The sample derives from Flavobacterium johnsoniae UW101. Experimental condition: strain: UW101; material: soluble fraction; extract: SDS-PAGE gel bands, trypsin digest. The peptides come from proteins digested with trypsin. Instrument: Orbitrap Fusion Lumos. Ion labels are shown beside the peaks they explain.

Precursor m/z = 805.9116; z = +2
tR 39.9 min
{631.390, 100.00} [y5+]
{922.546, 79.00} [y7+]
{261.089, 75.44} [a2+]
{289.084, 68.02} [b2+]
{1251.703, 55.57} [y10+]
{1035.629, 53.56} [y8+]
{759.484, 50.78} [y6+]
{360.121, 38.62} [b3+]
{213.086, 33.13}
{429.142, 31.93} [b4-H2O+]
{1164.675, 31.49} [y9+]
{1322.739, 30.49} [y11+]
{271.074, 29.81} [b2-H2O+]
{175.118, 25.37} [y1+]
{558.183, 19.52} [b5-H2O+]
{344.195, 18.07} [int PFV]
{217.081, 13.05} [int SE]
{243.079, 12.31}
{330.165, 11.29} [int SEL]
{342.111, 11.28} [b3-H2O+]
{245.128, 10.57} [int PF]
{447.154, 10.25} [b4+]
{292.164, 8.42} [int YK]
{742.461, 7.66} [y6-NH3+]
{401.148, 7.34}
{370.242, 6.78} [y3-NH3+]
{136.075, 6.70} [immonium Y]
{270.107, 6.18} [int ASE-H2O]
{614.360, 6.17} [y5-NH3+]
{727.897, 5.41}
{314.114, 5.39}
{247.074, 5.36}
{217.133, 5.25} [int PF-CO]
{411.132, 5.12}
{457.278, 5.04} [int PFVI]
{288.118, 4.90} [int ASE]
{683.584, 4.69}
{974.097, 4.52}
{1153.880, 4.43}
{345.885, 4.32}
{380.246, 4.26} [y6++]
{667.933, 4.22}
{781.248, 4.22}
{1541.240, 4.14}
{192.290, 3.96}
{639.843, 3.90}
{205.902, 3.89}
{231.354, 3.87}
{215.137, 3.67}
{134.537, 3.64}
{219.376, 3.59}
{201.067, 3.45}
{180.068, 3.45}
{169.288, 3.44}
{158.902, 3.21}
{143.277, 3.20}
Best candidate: [Delta:H(2)C(2)]-DM[Oxidation]ASELYKPFVIR (85%)
Error: -5.4 ppm; Protein's organism: Flavobacterium johnsoniae